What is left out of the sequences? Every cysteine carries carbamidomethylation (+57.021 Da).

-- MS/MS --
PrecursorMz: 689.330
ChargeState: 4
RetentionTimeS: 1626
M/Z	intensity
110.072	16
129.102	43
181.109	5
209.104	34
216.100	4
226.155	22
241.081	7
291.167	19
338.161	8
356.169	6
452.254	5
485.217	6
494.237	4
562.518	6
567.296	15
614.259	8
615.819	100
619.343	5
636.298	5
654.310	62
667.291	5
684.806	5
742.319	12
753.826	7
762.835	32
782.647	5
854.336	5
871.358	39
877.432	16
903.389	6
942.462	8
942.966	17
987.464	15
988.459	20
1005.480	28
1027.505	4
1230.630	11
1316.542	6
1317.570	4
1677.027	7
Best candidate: HAFEEQEPPEKSDPKQEESQISGK
Probability correct: 99%
Runners-up: -
Modifications: none | Chemical formula: C117H180N32O45 | Calculated mass: 2753.2780 Da | Share of listed intensity explained: 91% | Backbone bonds with an ion: 12 of 23 | From protein: Sperm surface protein Sp17 (SPA17, Q15506) | Residues: 72-95 | Neutral mass: 2753.291 Da | Stretches of unproven order: H1-A2, P8-D13, S19-I21, S22-K24
Peak labels:
| m/z | ion |
|---|---|
| 110.072 | imm. H |
| 129.102 | y1-H2O |
| 181.109 | a2 |
| 209.104 | b2 |
| 216.100 | SQ internal |
| 226.155 | PK internal |
| 291.167 | y3 |
| 338.161 | b3-H2O |
| 356.169 | b3 |
| 452.254 | PPEK internal |
| 485.217 | b4 |
| 494.237 | y9-H2O++ |
| 567.296 | y10++ |
| 614.259 | b5 |
| 615.819 | y11++ |
| 619.343 | y6 |
| 654.310 | PPEKSD internal |
| 742.319 | b6 |
| 753.826 | b13-H2O++ |
| 762.835 | b13++ |
| 854.336 | b7-NH3 |
| 871.358 | b7 |
| 877.432 | y8 |
| 942.462 | y17++ |
| 942.966 | y17++ 13C |
| 987.464 | y9-H2O |
| 988.459 | y9-NH3 |
| 1005.480 | y9 |
| 1230.630 | y11 |

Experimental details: Organism(s): Homo sapiens. Tandem mass spectra were obtained by HCD.